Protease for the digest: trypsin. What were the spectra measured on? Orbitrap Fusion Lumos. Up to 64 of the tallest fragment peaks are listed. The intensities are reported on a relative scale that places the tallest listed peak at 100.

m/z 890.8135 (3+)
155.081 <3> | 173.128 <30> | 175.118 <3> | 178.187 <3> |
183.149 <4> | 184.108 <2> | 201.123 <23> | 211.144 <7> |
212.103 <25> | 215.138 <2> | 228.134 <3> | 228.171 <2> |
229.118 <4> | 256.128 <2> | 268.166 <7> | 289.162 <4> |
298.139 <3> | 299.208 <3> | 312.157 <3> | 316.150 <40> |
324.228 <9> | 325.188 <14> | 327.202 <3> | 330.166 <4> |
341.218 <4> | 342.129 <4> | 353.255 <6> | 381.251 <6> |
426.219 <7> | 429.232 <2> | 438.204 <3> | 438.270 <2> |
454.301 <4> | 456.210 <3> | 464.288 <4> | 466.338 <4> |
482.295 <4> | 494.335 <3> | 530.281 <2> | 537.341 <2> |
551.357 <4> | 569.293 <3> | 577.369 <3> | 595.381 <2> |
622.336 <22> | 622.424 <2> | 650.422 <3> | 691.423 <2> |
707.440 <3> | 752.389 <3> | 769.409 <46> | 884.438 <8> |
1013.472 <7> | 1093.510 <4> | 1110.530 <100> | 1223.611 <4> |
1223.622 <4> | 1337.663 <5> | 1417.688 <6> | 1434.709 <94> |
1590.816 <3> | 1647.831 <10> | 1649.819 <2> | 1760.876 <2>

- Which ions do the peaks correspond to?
  y1 +R 175.118
y2 +N 289.162
y3 +H 426.219
y5 +PV 622.336
y6 +F 769.409
y7 +D 884.438
y8 +E 1013.472
y9 +P 1110.530
y10 +L 1223.622
y11 +N 1337.663
y12 +P 1434.709
y14 +GV 1590.816
y15 +G 1647.831
y16 +L 1760.876
b2 +SL 201.123
b3 +D 316.150
b4 +L 429.232
b5 +T 530.281
y6-NH3 752.389
y9-NH3 1093.510
y12-NH3 1417.688
b3-H2O 298.139
b6-H2O 569.293
a2 173.128
internal GP 155.081
internal PL-CO 183.149
internal PN-CO 184.108
internal PL 211.144
internal PN 212.103
internal LT 215.138
internal NL 228.134
internal LD 229.118
internal TGP 256.128
internal GPL 268.166
internal DLT-H2O 312.157
internal PLL 324.228
internal PNL 325.188
internal LGGV 327.202
internal DLT 330.166
internal LLGG 341.218
internal PED 342.129
internal GPLL 381.251
internal PLLLG 494.335
internal PLLLGG 551.357

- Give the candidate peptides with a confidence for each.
  #1 SLDLTGPLLLGGVPNLPEDFPVHNR	secure, 99%